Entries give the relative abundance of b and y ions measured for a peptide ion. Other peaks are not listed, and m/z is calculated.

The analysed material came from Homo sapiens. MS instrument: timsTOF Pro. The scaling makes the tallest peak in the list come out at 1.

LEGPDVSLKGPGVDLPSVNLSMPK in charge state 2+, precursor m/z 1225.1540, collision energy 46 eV
244.166; 0.60 [y2]
375.206; 0.38 [y3]
462.238; 0.60 [y4]
512.235; 0.69 [b5]
575.322; 0.17 [y5]
611.304; 0.88 [b6]
689.365; 0.62 [y6]
698.336; 0.66 [b7]
811.420; 0.40 [b8]
939.515; 0.74 [b9]
996.536; 0.84 [b10]
1085.602; 0.17 [y10]
1200.629; 1.00 [y11]
1453.772; 0.93 [y14]
1477.790; 0.17 [b15]
1638.888; 0.43 [y16]

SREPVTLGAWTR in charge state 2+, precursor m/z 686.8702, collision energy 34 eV
244.140; 0.76 [b2]
276.167; 0.36 [y2]
373.183; 0.33 [b3]
533.283; 1.00 [y4]
569.304; 0.71 [b5]
590.305; 0.21 [y5]
670.352; 0.30 [b6]
703.389; 0.20 [y6]
783.436; 0.30 [b7]
804.436; 0.08 [y7]
840.457; 0.18 [b8]
903.505; 0.26 [y8]
911.495; 0.09 [b9]
1000.557; 0.36 [y9]
1129.600; 0.09 [y10]

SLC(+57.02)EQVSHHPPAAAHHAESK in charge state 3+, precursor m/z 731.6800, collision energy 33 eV
361.154; 0.55 [b3]
363.187; 0.42 [y3]
434.225; 0.76 [y4]
461.230; 0.76 [y9(2+)]
490.197; 0.26 [b4]
539.740; 0.55 [b9(2+)]
558.283; 0.93 [y11(2+)]
571.283; 0.29 [y5]
588.267; 0.82 [b10(2+)]
618.255; 0.58 [b5]
626.813; 0.90 [y12(2+)]
636.793; 0.79 [b11(2+)]
672.312; 0.12 [b12(2+)]
695.342; 0.29 [y13(2+)]
708.342; 0.57 [y6]
717.324; 0.55 [b6]
738.858; 0.74 [y14(2+)]
779.379; 0.50 [y7]
788.392; 0.60 [y15(2+)]
804.356; 0.48 [b7]
811.878; 0.57 [b15(2+)]
850.417; 0.75 [y8]
852.422; 0.42 [y16(2+)]
915.926; 0.77 [b17(2+)]
916.943; 1.00 [y17(2+)]
921.454; 0.77 [y9]
941.415; 0.27 [b8]
980.448; 0.48 [b18(2+)]
996.958; 0.69 [y18(2+)]
1018.506; 0.64 [y10]
1078.474; 0.26 [b9]
1115.559; 0.63 [y11]
1252.618; 0.32 [y12]

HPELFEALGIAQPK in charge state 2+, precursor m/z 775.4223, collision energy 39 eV
235.119; 0.38 [b2]
244.166; 0.73 [y2]
364.162; 0.49 [b3]
372.224; 0.52 [y3]
443.261; 0.51 [y4]
477.246; 0.53 [b4]
556.345; 0.49 [y5]
613.367; 0.55 [y6]
624.314; 0.12 [b5]
726.451; 0.54 [y7]
753.357; 0.27 [b6]
797.488; 0.11 [y8]
824.394; 0.63 [b7]
926.531; 0.37 [y9]
937.478; 0.30 [b8]
994.499; 1.00 [b9]
1073.599; 0.76 [y10]
1107.583; 0.36 [b10]
1178.620; 0.27 [b11]
1306.679; 0.42 [b12]
1315.726; 0.29 [y12]

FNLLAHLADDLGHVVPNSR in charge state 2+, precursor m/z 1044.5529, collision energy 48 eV
262.119; 0.92 [b2]
375.203; 1.00 [b3]
473.247; 0.60 [y4]
488.287; 0.29 [b4]
559.324; 0.11 [b5]
572.315; 0.41 [y5]
671.383; 0.35 [y6]
696.383; 0.50 [b6]
808.442; 0.22 [y7]
809.467; 0.72 [b7]
865.464; 0.66 [y8]
880.504; 0.55 [b8]
978.548; 0.51 [y9]
995.531; 0.35 [b9]
1279.639; 0.43 [y12]
1280.663; 0.29 [b12]
1529.782; 0.34 [y14]

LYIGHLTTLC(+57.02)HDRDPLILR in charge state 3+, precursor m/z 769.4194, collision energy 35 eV
390.239; 0.27 [b3]
441.780; 0.58 [y7(2+)]
447.260; 1.00 [b4]
584.319; 0.69 [b5]
611.424; 0.75 [y5]
647.838; 0.51 [y10(2+)]
697.403; 0.70 [b6]
704.380; 0.97 [y11(2+)]
754.904; 0.52 [y12(2+)]
805.428; 0.75 [y13(2+)]
848.417; 0.55 [b14(2+)]
861.970; 0.74 [y14(2+)]
882.552; 0.71 [y7]
930.499; 0.38 [y15(2+)]
959.010; 0.55 [y16(2+)]
997.579; 0.42 [y8]
1015.552; 0.43 [y17(2+)]
1097.083; 0.34 [y18(2+)]
1424.699; 0.30 [b12]

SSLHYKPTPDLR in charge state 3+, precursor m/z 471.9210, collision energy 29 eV
288.203; 1.00 [y2]
349.695; 0.37 [y6(2+)]
403.230; 0.19 [y3]
425.214; 0.42 [b4]
500.283; 0.92 [y4]
563.804; 0.49 [y9(2+)]
588.278; 0.29 [b5]
601.330; 0.38 [y5]
620.346; 0.15 [y10(2+)]
698.383; 0.41 [y6]
716.373; 0.11 [b6]
826.478; 0.20 [y7]
989.541; 0.06 [y8]

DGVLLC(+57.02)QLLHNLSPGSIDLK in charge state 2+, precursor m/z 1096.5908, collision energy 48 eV
260.197; 1.00 [y2]
272.124; 0.81 [b3]
375.224; 0.32 [y3]
385.208; 0.13 [b4]
488.308; 0.23 [y4]
498.292; 0.46 [b5]
575.340; 0.25 [y5]
632.361; 0.48 [y6]
658.323; 0.47 [b6]
729.414; 0.69 [y7]
786.381; 0.46 [b7]
816.446; 0.13 [y8]
899.466; 0.12 [b8]
929.530; 0.29 [y9]
1012.550; 0.29 [b9]
1043.573; 0.18 [y10]
1149.609; 0.24 [b10]
1180.632; 0.36 [y11]
1376.735; 0.11 [b12]
1463.767; 0.11 [b13]

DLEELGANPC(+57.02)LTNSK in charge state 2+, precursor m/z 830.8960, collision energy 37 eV
348.188; 0.81 [y3]
657.309; 1.00 [b6]
722.350; 0.56 [y6]
842.389; 0.73 [b8]
1212.557; 0.62 [b11]
1313.604; 0.29 [b12]
1427.647; 0.44 [b13]

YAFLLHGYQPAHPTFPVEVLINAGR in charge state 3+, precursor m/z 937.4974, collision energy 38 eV
235.108; 0.19 [b2]
382.176; 1.00 [b3]
495.260; 0.41 [b4]
607.848; 0.70 [y11(2+)]
608.344; 0.59 [b5]
631.322; 0.73 [b11(2+)]
699.851; 0.76 [b12(2+)]
706.898; 0.51 [y13(2+)]
742.457; 0.27 [y7]
745.403; 0.12 [b6]
775.428; 0.38 [y14(2+)]
802.425; 0.55 [b7]
1033.545; 0.41 [y19(2+)]
1035.018; 0.27 [b18(2+)]
1067.621; 0.69 [y10]
1102.074; 0.43 [y20(2+)]

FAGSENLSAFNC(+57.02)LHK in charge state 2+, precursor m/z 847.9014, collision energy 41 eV
284.172; 0.26 [y2]
397.256; 0.36 [y3]
557.286; 0.60 [y4]
606.252; 0.63 [b6]
671.329; 0.24 [y5]
719.336; 0.11 [b7]
818.398; 1.00 [y6]
889.435; 0.32 [y7]
976.467; 0.60 [y8]
1089.551; 0.10 [y9]
1203.594; 0.29 [y10]
1332.636; 0.20 [y11]

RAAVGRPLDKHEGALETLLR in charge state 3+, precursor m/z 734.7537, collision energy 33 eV
288.203; 0.35 [y2]
299.183; 0.47 [b3]
468.772; 0.67 [b9(2+)]
532.820; 1.00 [b10(2+)]
569.814; 0.37 [y10(2+)]
601.349; 0.85 [b11(2+)]
611.374; 0.68 [b6]
665.871; 0.57 [b12(2+)]
744.461; 0.14 [y6]
850.963; 0.54 [b16(2+)]
872.520; 0.29 [y8]
936.537; 0.47 [b9]
1014.571; 0.16 [b19(2+)]
1266.716; 0.34 [y11]

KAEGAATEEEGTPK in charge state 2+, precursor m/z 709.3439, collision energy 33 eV
244.166; 0.29 [y2]
329.182; 0.14 [b3]
386.203; 0.53 [b4]
402.235; 0.11 [y4]
457.241; 1.00 [b5]
528.278; 0.93 [b6]
531.277; 0.43 [y5]
629.325; 0.14 [b7]
660.320; 0.53 [y6]
758.368; 0.28 [b8]
789.362; 0.23 [y7]
887.411; 0.44 [b9]
890.410; 0.55 [y8]
961.447; 0.29 [y9]
1016.453; 0.14 [b10]
1032.484; 0.67 [y10]
1089.506; 0.63 [y11]
1174.522; 0.46 [b12]
1218.548; 0.32 [y12]
1289.586; 0.11 [y13]

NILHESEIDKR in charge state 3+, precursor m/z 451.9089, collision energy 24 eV
303.214; 0.56 [y2]
341.218; 0.39 [b3]
418.241; 0.27 [y3]
438.725; 0.34 [y7(2+)]
507.254; 1.00 [y8(2+)]
526.256; 0.24 [b9(2+)]
531.325; 0.42 [y4]
563.796; 0.82 [y9(2+)]
607.320; 0.30 [b5]
620.338; 0.15 [y10(2+)]
660.367; 0.43 [y5]
694.352; 0.10 [b6]
747.400; 0.34 [y6]
823.394; 0.08 [b7]
876.442; 0.40 [y7]
1013.501; 0.07 [y8]